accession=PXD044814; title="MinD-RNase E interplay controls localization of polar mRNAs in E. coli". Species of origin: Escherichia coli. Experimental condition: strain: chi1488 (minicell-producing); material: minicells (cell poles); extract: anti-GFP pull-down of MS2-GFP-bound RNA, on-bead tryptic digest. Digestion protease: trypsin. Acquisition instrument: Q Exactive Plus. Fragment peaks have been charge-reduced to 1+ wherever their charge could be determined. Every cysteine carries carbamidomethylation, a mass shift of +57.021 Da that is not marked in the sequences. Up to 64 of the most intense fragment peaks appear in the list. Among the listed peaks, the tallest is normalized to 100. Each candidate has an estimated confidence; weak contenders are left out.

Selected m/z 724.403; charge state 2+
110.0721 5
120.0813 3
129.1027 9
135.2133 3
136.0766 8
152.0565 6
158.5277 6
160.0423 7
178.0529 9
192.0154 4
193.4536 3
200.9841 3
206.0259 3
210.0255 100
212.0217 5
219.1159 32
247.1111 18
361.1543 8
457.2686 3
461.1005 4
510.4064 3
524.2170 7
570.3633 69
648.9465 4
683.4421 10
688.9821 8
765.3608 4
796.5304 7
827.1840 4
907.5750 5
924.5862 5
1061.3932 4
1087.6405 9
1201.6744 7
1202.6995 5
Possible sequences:
1. M[Oxidation]VNYQLIPVNLK, 99%
Modified residues: oxidation on M1
Elemental formula: C66H110N16O18S
Monoisotopic mass: 1446.7905 Da
Backbone bonds with an ion: 6 of 11
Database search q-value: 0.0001
Species: Escherichia coli
Precursor neutral mass: 1446.791 Da
Annotation: 570.3633 [y(5)], 683.4421 [y(6)], 796.5304 [y(7)], 924.5862 [y(8)], 1087.6405 [y(9)], 247.1111 [b(2)], 361.1543 [b(3)], 524.2170 [b(4)], 765.3608 [b(6)], 129.1027 [y(1)-H2O], 219.1159 [a(2)], 136.0766 [immonium Y]